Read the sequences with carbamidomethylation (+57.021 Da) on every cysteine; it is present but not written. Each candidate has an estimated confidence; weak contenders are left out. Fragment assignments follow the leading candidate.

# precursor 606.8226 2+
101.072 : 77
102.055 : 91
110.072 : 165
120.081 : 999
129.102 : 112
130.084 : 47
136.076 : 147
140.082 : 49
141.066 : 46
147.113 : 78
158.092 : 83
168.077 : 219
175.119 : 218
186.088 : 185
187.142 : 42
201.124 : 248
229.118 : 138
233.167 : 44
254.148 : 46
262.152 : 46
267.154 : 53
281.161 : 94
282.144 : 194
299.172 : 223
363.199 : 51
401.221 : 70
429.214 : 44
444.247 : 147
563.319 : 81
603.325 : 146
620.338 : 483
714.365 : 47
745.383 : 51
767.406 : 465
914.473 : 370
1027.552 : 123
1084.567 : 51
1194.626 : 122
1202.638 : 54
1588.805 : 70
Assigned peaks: [(175.119, "y1 +R"), (262.152, "y2 +S"), (363.199, "y3 +T"), (563.319, "y5 +SL"), (620.338, "y6 +G"), (767.406, "y7 +F"), (914.473, "y8 +F"), (1027.552, "y9 +L"), (186.088, "b2 +QG"), (299.172, "b3 +L"), (168.077, "b2-H2O"), (281.161, "b3-H2O"), (282.144, "b3-NH3"), (429.214, "b4-NH3"), (101.072, "a1"), (158.092, "a2"), (201.124, "internal SL"), (120.081, "imm(F)")]
Candidate sequences:
- QGLFFGSLTSR 99%
Calculated monoisotopic mass: 1211.6299 Da | Error: +0.6 ppm | Explained intensity: 70% | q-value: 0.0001 | Measured neutral mass: 1211.631 Da | Order not shown by the fragments: Q1-G2, S7-L8

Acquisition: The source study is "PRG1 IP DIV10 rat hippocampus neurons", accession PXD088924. Taxonomy: Rattus norvegicus. Recorded for this sample: material: primary hippocampal neurons, immunoprecipitate; time: 10 days in vitro. The sample was digested using trypsin. The mass spectrometer used for acquisition was Q Exactive HF-X. Fragment peaks have been charge-reduced to 1+ wherever their charge could be determined.